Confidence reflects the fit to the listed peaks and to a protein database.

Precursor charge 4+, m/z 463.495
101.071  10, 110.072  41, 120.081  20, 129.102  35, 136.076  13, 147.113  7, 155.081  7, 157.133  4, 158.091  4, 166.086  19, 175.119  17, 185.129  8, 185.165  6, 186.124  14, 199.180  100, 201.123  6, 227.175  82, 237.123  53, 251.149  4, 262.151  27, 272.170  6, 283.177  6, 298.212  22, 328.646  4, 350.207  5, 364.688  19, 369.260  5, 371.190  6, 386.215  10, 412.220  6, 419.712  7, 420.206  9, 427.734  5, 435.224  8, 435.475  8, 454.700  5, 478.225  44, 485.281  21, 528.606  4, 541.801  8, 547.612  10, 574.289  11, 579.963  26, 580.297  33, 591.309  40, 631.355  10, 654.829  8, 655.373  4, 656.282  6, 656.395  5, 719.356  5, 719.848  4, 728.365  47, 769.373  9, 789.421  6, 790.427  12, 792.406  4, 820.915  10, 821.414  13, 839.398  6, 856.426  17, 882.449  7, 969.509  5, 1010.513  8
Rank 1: IPGKET(+27.99)DLLQHLSESR - 0.55; or (+27.99)-IPGKETDLLQHLSESR - 0.15; or IPGK(+27.99)ETDLLQHLSESR - 0.15
Protein match: Carnitine O-palmitoyltransferase 1, muscle isoform (Cpt1b, Q924X2)
Position in protein: 318-333
Protein's organism: Mus musculus
Measured neutral mass: 1849.951 Da
Ions assigned (top candidate): 728.37 is y6; 478.23 is y4; 110.07 is immonium H; 591.31 is y5; 580.30 is y15+++ isotope; 262.15 is y2; 579.96 is y15+++; 364.69 is y6++; 175.12 is y1; 856.43 is y7; 821.41 is y14++ isotope; 547.61 is y14+++; 101.07 is immonium Q; 820.92 is y14++; 769.37 is b7; 420.21 is y7-NH3++; 435.48 is y15++++ isotope; 541.80 is y9++; 435.22 is y15++++; 654.83 is y11-H2O++; 419.71 is y7-H2O++; 882.45 is b8; 283.18 is PGK internal; 839.40 is y7-NH3; 412.22 is PGKE internal; 969.51 is y8; 719.36 is y12-H2O++; 792.41 is y13++; 719.85 is y12-NH3++; 158.09 is y1-NH3; 528.61 is y13+++

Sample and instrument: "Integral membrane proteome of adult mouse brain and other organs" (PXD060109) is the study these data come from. Sample origin: Mus musculus. Recorded for this sample: genotype: wild type; material: heart; extract: integral membrane fraction (carbonate-extracted); time: adult. Proteolysis: trypsin.